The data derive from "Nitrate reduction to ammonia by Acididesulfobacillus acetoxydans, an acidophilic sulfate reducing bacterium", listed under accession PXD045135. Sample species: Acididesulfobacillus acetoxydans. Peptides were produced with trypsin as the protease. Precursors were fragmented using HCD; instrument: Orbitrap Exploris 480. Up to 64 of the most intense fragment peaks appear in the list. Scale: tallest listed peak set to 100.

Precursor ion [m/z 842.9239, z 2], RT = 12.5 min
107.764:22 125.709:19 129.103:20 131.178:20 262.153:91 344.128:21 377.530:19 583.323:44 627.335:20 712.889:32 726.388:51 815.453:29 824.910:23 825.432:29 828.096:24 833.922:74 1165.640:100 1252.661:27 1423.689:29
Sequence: EMTASPDKVHIVDSR (prob. 0.90)
Monoisotopic mass: 1683.8250 Da | Error: +4.9 ppm | Bond coverage: 5 of 14 | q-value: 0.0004 | From protein: DegV domain-containing protein CPE0026 (DEACI_2597, A0A8S0XC30) | Residues: 104-118 | Measured neutral mass: 1683.833 Da | Order not fixed by the main ion series: E1-M2, T3-A4, P6-V9, H10-D13, S14-R15
Ion assignments: {"262.153": "y2", "726.388": "y6", "1165.640": "y10", "583.323": "y10^2+", "1252.661": "y11", "712.889": "y13^2+", "1423.689": "b13", "344.128": "b3-18", "833.922": "parent-18^2+"}